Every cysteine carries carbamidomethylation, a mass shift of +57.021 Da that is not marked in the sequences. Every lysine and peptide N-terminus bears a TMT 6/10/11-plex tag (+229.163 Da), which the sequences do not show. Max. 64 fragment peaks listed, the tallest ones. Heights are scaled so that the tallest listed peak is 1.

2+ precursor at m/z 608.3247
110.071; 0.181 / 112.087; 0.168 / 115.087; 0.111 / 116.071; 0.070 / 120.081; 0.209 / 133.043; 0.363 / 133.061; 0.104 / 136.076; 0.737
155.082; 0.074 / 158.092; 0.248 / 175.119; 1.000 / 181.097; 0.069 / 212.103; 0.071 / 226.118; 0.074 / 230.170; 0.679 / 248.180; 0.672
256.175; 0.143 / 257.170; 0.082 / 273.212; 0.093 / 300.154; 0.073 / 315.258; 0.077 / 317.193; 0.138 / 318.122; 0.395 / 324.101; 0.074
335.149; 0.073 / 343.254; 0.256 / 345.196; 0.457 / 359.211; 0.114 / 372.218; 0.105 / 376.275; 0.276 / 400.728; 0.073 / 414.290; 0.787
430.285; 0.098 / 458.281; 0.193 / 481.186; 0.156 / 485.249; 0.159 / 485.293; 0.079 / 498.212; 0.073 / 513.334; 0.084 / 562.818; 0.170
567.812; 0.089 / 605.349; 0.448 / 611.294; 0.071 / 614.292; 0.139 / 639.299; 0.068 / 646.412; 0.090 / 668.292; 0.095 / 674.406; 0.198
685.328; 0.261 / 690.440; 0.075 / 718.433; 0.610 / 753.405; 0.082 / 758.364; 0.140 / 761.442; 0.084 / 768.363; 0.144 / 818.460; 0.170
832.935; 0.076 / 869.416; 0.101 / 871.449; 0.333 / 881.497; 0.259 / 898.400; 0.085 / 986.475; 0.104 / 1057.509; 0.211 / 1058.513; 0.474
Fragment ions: 175.119: y1 +R, 335.149: y2 +C, 498.212: y3 +Y, 611.294: y4 +L, 758.364: y5 +F, 871.449: y6 +I, 345.196: b1 +D, 458.281: b2 +I, 605.349: b3 +F, 718.433: b4 +L, 881.497: b5 +Y, 158.092: y1-NH3, 318.122: y2-NH3, 481.186: y3-NH3, 430.285: a2, 690.440: a4, 324.101: internal YC, 112.087: imm(R-NH3), 120.081: imm(F), 133.043: imm(C(cam)), 136.076: imm(Y), 230.170: intact tag
Peptide call: DIFLYCR
Assignment confidence: 0.99
Mods: only the fixed ones | Elemental formula: C53[13C]4H87N12[15N]O14S | Theoretical neutral mass: 1214.6321 Da | Precursor error: +2.3 ppm | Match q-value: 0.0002 | Precursor neutral mass: 1214.635 Da

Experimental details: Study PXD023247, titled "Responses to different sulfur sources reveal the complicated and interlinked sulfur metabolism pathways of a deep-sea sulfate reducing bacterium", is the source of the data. The biological source of the sample is Oceanidesulfovibrio marinus. Sample conditions: run type: fraction series; strain: CS1; material: cells. Peptides were generated by digestion with trypsin. Fragmentation was carried out by HCD, with Q Exactive Plus as the instrument.